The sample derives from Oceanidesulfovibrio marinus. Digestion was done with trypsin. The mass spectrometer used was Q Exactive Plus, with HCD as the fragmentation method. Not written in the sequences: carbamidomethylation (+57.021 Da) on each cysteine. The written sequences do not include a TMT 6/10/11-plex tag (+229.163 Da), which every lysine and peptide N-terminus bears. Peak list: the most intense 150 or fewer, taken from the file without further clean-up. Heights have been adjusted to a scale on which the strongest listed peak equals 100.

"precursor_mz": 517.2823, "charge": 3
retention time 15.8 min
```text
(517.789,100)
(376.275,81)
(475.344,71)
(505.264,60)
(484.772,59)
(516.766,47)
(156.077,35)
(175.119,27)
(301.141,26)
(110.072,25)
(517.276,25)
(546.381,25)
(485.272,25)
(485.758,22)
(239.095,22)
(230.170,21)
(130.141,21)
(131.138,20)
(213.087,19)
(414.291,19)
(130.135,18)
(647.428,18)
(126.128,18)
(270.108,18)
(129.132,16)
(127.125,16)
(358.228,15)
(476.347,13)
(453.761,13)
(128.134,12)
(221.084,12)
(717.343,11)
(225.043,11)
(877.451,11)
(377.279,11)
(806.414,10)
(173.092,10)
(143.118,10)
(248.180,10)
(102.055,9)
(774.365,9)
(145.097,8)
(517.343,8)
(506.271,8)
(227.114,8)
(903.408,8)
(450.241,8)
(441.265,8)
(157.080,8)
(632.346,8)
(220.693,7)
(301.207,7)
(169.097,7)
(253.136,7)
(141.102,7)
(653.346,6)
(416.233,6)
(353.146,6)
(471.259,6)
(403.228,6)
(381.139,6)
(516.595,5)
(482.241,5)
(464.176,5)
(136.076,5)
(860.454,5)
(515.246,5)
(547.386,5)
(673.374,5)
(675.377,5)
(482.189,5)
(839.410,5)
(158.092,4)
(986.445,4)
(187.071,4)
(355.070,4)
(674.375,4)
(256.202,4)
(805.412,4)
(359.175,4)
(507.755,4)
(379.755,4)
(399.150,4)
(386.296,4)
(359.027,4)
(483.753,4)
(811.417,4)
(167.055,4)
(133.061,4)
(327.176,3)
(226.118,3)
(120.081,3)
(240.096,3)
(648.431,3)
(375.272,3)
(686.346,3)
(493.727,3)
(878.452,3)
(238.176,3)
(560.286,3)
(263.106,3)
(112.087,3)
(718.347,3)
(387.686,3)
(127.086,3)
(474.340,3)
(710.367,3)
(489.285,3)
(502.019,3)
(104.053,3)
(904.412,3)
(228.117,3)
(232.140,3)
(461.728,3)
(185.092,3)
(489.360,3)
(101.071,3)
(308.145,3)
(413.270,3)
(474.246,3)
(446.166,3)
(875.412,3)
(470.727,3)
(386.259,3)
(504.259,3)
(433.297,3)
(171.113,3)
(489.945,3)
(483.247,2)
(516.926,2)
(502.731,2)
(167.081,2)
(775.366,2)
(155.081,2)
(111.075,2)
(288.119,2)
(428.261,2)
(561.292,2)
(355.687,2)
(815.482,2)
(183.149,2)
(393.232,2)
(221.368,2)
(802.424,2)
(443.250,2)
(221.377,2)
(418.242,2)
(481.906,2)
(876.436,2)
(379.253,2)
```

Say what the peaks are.
376.28 → y1
475.34 → y2
505.26 → b2
546.38 → y3
230.17 → cleaved tag
130.14 → tag reporter
131.14 → tag reporter
130.14 → tag reporter
647.43 → y4
126.13 → tag reporter
270.11 → int PDG
129.13 → tag reporter
127.13 → tag reporter
358.23 → b1
476.35 → y2 isotope
128.13 → tag reporter
717.34 → b4
377.28 → y1 isotope
102.06 → Imm-E
774.37 → b5
506.27 → b2 isotope
903.41 → b6
441.27 → b2-CH4SO
653.35 → b4-CH4SO
547.39 → y3 isotope
839.41 → b6-CH4SO
986.45 → b7-H2O
399.15 → int PDGE
648.43 → y4 isotope
238.18 → y2^2+
718.35 → b4 isotope
710.37 → b5-CH4SO
104.05 → Imm-M
904.41 → b6 isotope
101.07 → Imm-Q
875.41 → a6
775.37 → b5 isotope
288.12 → int GET
815.48 → y6-H2O

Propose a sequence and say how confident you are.
QM[+15.9949]PDGETAVK, very strong

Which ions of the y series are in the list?
y1, y2, y3 and y4.